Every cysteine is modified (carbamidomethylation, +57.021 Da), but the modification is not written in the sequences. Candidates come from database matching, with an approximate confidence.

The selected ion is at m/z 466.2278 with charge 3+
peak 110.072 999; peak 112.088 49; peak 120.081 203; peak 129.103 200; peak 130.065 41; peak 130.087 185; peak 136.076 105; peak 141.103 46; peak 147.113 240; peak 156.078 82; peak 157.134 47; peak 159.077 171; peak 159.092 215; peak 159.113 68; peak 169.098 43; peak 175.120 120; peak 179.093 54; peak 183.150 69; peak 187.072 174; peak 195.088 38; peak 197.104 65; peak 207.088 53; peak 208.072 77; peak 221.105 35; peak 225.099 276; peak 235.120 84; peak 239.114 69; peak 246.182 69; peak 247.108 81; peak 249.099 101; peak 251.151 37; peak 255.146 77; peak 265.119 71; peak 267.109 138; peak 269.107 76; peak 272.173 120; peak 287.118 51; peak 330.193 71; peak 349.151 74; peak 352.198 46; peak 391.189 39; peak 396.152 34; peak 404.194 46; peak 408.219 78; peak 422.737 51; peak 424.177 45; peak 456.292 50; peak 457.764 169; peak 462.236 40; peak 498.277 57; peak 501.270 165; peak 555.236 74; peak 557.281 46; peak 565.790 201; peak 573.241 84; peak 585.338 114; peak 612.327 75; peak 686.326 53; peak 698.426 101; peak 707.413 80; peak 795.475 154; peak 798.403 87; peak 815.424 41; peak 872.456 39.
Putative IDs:
- (ac)-SHESVWNSRPR (confident)
Mods: acetylation on the N-terminus
Precursor mass error: -2.0 ppm
Backbone bonds with an ion: 5 of 10
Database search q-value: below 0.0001
Source protein: Small ribosomal subunit protein uS14 (rps-29, Q9C2P2)
Location: 2-12
Taxon: Neurospora crassa
Neutral mass: 1395.662 Da
Order not fixed by the main ion series: S1-H2, S4-V5, W6-R9
Fragment ions: 110.072 is Imm-H | 112.088 is Imm-R-NH3 | 159.092 is Imm-W | 175.120 is y1 | 239.114 is a2 | 249.099 is b2-H2O | 255.146 is y2-NH3 | 267.109 is b2 | 272.173 is y2 | 396.152 is b3 | 408.219 is y6^2 | 498.277 is y4-NH3 | 501.270 is y8^2 | 557.281 is y9-NH3^2 | 565.790 is y9^2 | 612.327 is y5-NH3 | 798.403 is y6-NH3 | 815.424 is y6

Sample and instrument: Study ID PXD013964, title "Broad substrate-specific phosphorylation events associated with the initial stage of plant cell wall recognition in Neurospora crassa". Taxonomy: Neurospora crassa. Conditions of this sample: strain: FGSC 2489; genotype: wild type; medium: Vogel's salts, pre-grown on 2% sucrose; treatment: cellobiose; dose: 0.5%; time: 2 minute. Digestion protease: trypsin. Tandem mass spectra were obtained on Q Exactive.